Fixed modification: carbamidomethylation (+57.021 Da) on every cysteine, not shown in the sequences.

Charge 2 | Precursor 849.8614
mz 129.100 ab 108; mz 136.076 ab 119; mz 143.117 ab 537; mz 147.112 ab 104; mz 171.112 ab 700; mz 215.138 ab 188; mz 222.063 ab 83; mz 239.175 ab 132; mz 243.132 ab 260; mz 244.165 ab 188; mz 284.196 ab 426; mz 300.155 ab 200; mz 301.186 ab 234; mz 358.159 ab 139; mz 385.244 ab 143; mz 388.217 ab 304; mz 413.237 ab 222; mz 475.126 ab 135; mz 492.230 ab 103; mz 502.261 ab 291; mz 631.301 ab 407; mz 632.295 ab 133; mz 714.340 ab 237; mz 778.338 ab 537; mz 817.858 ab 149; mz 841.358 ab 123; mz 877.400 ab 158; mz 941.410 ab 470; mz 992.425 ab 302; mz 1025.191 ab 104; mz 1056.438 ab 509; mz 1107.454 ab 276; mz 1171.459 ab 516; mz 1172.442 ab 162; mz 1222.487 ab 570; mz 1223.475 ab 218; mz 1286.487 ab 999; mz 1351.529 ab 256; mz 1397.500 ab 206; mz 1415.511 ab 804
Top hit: LGLEDDDYM(ox)ENSGPK
Confidence: 99%
Other contenders: none close
Chemical formula: C70H107N17O30S | Calculated monoisotopic mass: 1697.7090 Da | Share of listed intensity explained: 92% | Bond coverage: 13 of 14 | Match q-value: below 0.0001 | Source protein: Isoform b of Serine/threonine-protein phosphatase 4 regulatory subunit 1 (ppfr-1, G5ECH5-3) | Location: 571-585 | Taxon: Caenorhabditis elegans | Precursor neutral mass: 1697.708 Da | Order not fixed by the main ion series: L1-G2
Fragment annotation:
- y1-18, 129.100
- immonium Y, 136.076
- a2, 143.117
- y1, 147.112
- b2, 171.112
- int(LE-28), 215.138
- int(LE), 243.132
- y2, 244.165
- b3, 284.196
- int(GLE), 300.155
- y3, 301.186
- int(LED), 358.159
- a4, 385.244
- y4, 388.217
- b4, 413.237
- int(EDDD), 475.126
- y5, 502.261
- y6, 631.301
- y7-64, 714.340
- y7, 778.338
- p-64^2, 817.858
- p-17^2, 841.358
- y8-64, 877.400
- y8, 941.410
- y9-64, 992.425
- y9, 1056.438
- y10-64, 1107.454
- y10, 1171.459
- y11-64, 1222.487
- y11, 1286.487
- y12-64, 1351.529
- y12-18, 1397.500
- y12, 1415.511

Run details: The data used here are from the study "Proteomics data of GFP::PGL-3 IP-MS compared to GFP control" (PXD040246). Sample: Caenorhabditis elegans. Sample conditions: material: embryos; treatment: heat stress (26 °C); extract: GFP-Trap immunoprecipitation. Proteins were proteolysed with trypsin. Acquisition details: instrument Orbitrap Exploris 480, fragmentation HCD.